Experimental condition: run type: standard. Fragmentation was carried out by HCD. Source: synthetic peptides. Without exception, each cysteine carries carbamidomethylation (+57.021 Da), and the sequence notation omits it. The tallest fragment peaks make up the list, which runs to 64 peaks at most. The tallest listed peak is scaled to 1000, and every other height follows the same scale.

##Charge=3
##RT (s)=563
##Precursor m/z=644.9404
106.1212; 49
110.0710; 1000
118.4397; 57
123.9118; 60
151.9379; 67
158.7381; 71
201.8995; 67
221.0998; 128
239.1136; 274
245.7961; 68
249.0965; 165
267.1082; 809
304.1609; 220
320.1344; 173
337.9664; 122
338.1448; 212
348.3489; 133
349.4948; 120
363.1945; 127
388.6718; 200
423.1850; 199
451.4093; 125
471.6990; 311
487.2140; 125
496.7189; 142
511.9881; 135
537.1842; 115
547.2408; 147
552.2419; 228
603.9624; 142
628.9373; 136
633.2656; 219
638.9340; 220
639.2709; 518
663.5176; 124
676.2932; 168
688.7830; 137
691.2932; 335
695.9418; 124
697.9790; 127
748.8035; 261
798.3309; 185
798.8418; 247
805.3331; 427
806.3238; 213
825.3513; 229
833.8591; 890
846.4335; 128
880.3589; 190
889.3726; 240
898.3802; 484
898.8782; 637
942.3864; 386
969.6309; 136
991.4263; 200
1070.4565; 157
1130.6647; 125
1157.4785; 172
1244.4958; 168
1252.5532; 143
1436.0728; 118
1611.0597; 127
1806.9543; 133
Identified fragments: {"304.16": "y2", "547.24": "y4", "676.29": "y5", "805.33": "y6", "942.39": "y7", "471.70": "y7^2+", "1070.46": "y8", "1157.48": "y9", "1244.50": "y10", "691.29": "y11^2+", "748.80": "y12^2+", "798.33": "y13^2+", "833.86": "y14^2+", "898.38": "y15^2+", "267.11": "b2", "338.14": "b3", "552.24": "b5", "388.67": "b7^2+", "991.43": "b9", "825.35": "y14-NH3^2+", "889.37": "y15-H2O^2+", "249.10": "b2-H2O", "320.13": "b3-H2O", "423.19": "b8-H2O^2+", "487.21": "b9-H2O^2+", "806.32": "b14-H2O^2+", "239.11": "a2", "638.93": "p-H2O^3+", "639.27": "p-NH3^3+", "110.07": "imm(H)", "898.88": "y15^2+ 13C"}
Match: HEAVDHSSQHEENEER [confident]
PTMs: none; Precursor error: -0.0 ppm; Share of listed intensity explained: 72%; Precursor neutral mass: 1931.799 Da; Order not shown by the fragments: N13-E14, E15-R16